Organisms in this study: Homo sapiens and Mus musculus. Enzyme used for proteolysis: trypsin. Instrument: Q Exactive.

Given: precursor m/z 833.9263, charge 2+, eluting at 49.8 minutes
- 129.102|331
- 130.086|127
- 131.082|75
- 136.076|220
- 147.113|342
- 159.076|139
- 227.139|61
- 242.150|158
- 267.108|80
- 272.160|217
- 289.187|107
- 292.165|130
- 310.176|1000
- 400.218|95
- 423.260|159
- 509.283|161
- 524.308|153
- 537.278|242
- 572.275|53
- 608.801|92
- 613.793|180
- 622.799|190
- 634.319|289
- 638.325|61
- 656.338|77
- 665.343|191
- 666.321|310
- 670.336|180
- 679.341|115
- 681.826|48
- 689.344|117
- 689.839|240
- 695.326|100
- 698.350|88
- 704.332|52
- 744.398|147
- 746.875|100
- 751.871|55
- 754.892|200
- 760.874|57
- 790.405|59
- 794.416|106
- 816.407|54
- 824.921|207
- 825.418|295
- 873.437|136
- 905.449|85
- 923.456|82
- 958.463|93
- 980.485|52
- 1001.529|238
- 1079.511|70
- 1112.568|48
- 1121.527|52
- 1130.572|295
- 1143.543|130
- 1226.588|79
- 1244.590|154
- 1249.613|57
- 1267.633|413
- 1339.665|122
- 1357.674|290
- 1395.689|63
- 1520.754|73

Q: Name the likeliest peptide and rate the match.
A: SALQHEKEGYTIYK
Estimated probability: 99%

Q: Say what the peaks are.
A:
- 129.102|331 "y1-H2O"
- 130.086|127 "y1-NH3"
- 131.082|75 "a2"
- 136.076|220 "imm(Y)"
- 147.113|342 "y1"
- 159.076|139 "b2"
- 227.139|61 "unassigned"
- 242.150|158 "int LQ"
- 267.108|80 "int HE"
- 272.160|217 "b3"
- 289.187|107 "unassigned"
- 292.165|130 "y2-H2O"
- 310.176|1000 "y2"
- 400.218|95 "b4"
- 423.260|159 "y3"
- 509.283|161 "a5"
- 524.308|153 "y4"
- 537.278|242 "b5"
- 572.275|53 "b10++"
- 608.801|92 "unassigned"
- 613.793|180 "b11-H2O++"
- 622.799|190 "b11++"
- 634.319|289 "y10++"
- 638.325|61 "a6"
- 656.338|77 "unassigned"
- 665.343|191 "unassigned"
- 666.321|310 "b6"
- 670.336|180 "unassigned"
- 679.341|115 "b12++"
- 681.826|48 "unassigned"
- 689.344|117 "y11-H2O++"
- 689.839|240 "y11-NH3++"
- 695.326|100 "unassigned"
- 698.350|88 "y11++"
- 704.332|52 "unassigned"
- 744.398|147 "y6"
- 746.875|100 "unassigned"
- 751.871|55 "b13-H2O++"
- 754.892|200 "y12++"
- 760.874|57 "b13++"
- 790.405|59 "y13++"
- 794.416|106 "b7"
- 816.407|54 "unassigned"
- 824.921|207 "p-H2O++"
- 825.418|295 "p-NH3++"
- 873.437|136 "y7"
- 905.449|85 "b8-H2O"
- 923.456|82 "b8"
- 958.463|93 "unassigned"
- 980.485|52 "b9"
- 1001.529|238 "y8"
- 1079.511|70 "unassigned"
- 1112.568|48 "y9-H2O"
- 1121.527|52 "unassigned"
- 1130.572|295 "y9"
- 1143.543|130 "b10"
- 1226.588|79 "b11-H2O"
- 1244.590|154 "b11"
- 1249.613|57 "y10-H2O"
- 1267.633|413 "y10"
- 1339.665|122 "b12-H2O"
- 1357.674|290 "b12"
- 1395.689|63 "y11"
- 1520.754|73 "unassigned"

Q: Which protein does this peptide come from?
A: Clustered mitochondria protein homolog (CLUH, O75153, Homo sapiens), residues 1164 to 1177 (other genes whose proteins hold it: 1).

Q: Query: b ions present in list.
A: b2, b3, b4, b5, b6, b7, b8, b9, b10, b11, b12 and b13.

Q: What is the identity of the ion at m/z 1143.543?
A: The peak at m/z 1143.543 is b10: the first 10 residues (SALQHEKEGY), charge 1+.